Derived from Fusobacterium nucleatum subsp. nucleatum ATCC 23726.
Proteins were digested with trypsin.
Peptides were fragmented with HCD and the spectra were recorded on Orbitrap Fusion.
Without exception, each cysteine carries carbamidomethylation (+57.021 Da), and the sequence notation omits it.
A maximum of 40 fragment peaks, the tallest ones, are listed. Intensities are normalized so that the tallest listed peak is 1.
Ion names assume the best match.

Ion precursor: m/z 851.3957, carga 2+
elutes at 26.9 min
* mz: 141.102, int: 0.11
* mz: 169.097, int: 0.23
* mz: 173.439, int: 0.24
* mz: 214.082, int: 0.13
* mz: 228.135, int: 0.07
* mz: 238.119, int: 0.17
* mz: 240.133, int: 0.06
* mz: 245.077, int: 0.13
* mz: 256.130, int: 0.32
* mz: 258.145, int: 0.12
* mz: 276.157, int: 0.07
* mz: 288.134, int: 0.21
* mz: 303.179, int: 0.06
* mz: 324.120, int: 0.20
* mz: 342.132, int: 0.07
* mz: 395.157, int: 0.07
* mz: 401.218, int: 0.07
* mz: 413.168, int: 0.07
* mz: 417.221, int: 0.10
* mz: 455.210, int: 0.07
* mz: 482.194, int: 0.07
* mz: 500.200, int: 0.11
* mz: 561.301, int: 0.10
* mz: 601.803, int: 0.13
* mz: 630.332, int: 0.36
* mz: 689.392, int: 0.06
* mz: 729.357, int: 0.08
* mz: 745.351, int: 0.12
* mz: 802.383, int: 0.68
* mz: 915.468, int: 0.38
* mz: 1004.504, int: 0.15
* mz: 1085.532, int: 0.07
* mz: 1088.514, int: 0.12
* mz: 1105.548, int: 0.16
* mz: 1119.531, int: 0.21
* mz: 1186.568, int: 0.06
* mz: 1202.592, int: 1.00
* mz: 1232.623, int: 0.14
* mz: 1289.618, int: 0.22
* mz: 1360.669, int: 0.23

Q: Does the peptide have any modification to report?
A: Yes, as follows: oxidation to kynurenine on W7.

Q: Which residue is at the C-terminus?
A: Arginine, i.e. R.

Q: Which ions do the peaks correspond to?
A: y11 (1202.592), y8 (802.383), y9 (915.468), y6 (630.332), int(PAS) (256.130), y13 (1360.669), int(PA) (169.097), y12 (1289.618), int(PW(+3.99)) (288.134), b3-H2O (324.120), int(PAS-H2O) (238.119), y10 (1105.548), b2 (245.077), y11^2 (601.803), y10-NH3 (1088.514), y7 (745.351), int(PA-CO) (141.102), b5 (500.200), y4 (417.221), y14^2 (729.357), b4-H2O (395.157), b3 (342.132), b5-H2O (482.194), int(PW(+3.99)L) (401.218), b4 (413.168), y3 (303.179)

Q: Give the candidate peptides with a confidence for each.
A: EDPASPW(+3.99)LGDNVNAGR, probability 90%

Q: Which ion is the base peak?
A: The peak at m/z 1202.592 is the ion y11, which here means the last 11 residues (PWLGDNVNAGR), charge 1+.

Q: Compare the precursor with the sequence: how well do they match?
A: theoretical_mz=851.3950; error=+0.8 ppm.

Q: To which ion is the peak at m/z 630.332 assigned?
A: Peak m/z 630.332 -> y6: the last 6 residues (NVNAGR), charge 1+.